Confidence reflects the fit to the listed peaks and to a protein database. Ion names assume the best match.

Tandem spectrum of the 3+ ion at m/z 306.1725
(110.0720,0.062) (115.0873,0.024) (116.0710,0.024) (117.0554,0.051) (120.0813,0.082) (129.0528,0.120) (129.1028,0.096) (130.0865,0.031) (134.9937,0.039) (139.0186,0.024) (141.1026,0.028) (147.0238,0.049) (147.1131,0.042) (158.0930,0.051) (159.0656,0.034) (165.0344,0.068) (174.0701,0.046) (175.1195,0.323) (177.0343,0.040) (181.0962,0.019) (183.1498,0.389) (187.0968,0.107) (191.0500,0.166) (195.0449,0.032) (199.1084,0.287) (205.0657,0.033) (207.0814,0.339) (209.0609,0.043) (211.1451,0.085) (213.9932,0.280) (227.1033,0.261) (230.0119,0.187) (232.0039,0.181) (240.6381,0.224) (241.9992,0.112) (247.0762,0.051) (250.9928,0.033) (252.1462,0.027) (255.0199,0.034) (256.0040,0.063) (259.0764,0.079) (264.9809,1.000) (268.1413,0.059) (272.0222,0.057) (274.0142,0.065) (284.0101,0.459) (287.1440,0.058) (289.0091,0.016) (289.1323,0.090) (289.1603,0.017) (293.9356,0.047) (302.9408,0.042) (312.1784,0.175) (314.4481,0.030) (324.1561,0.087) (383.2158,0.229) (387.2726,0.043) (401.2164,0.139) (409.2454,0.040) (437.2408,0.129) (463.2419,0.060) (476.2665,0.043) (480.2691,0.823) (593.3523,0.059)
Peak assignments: 110.0720: immonium H, 158.0930: y1-NH3, 175.1195: y1, 199.1084: a2, 227.1033: b2, 240.6381: y4^2+, 312.1784: y2, 324.1561: b3, 383.2158: y3, 409.2454: a4, 437.2408: b4, 463.2419: y4-NH3, 480.2691: y4, 593.3523: y5
Peptide candidates:
- PEPLPAHR, 0.99
Molecular formula: C41H65N13O11
Calculated monoisotopic mass: 915.4926 Da
Error: +3.3 ppm
Explained intensity: 35%
Backbone bonds with an ion: 6 of 7
Protein's organism: Homo sapiens
Observed mass: 915.496 Da

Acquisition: Sample: Homo sapiens. Fragmentation = HCD.